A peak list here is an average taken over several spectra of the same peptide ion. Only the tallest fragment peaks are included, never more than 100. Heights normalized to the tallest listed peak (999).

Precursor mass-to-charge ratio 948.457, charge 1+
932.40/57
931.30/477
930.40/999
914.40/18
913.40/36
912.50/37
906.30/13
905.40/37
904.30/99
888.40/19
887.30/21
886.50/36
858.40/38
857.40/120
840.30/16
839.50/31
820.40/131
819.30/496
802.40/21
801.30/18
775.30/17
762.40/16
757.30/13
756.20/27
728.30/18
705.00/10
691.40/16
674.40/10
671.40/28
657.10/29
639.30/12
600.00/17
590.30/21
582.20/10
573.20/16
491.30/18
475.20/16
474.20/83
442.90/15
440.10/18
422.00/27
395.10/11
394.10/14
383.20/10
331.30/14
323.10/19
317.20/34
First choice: EGATVC(+57.02)GVR
Match probability: 99%
Molecular formula: C37H65N13O14S
Organism: Escherichia coli
Residues whose order the peaks leave open: G2-R9
Interpreted peaks:
y4-NH3	474.20
y4-NH3 iso1	475.20
y8	819.30
y8 iso1	820.40
parent-H2O	930.40

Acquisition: Source organism: Escherichia coli. Dissociation method: CID. Low-resolution MS/MS; allow 0.5 m/z on fragment masses.